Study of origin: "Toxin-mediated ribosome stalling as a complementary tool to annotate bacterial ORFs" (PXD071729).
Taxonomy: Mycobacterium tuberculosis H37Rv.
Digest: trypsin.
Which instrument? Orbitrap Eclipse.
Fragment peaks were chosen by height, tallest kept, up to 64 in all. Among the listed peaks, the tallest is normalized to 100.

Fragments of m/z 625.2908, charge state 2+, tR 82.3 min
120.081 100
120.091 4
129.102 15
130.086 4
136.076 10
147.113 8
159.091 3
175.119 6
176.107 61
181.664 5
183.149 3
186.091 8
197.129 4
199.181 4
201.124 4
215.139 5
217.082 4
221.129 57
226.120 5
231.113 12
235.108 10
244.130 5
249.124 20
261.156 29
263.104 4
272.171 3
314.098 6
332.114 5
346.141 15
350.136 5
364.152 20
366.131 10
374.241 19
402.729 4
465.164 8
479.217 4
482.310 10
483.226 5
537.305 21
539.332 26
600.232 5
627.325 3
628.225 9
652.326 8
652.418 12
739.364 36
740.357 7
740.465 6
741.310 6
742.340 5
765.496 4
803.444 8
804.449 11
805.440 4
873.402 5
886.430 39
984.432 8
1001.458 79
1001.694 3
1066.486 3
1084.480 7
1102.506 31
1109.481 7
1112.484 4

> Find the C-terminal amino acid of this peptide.
Lysine, K.

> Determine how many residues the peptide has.
The peptide is 10 residues long.

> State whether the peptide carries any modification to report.
No, none to report.

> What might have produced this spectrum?
  FTDFSDYLNK (very strong, 99%)

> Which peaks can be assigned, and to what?
- Imm-F, 120.08
- y_1-H2O, 129.10
- y_1-NH3, 130.09
- Imm-Y, 136.08
- y_1, 147.11
- internal TD, 217.08
- a_2, 221.13
- b_2-H2O, 231.11
- internal FS, 235.11
- y_2-NH3, 244.13
- b_2, 249.12
- y_2, 261.16
- internal DF, 263.10
- b_3-H2O, 346.14
- internal DFS, 350.14
- b_3, 364.15
- internal SDY, 366.13
- y_3, 374.24
- internal DFSD, 465.16
- internal SDYL, 479.22
- y_4, 537.31
- y_5, 652.33
- y_6, 739.36
- y_7, 886.43
- y_8-NH3, 984.43
- y_8, 1001.46
- y_9, 1102.51

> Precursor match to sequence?
m/z calculated: 625.2904. Resulting error: +0.6 ppm.

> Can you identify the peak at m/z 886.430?
m/z 886.430, ion y_7, the last 7 residues (FSDYLNK), charge 1+.

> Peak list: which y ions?
y1, y2, y3, y4, y5, y6, y7, y8 and y9.

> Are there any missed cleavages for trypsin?
Count: 0.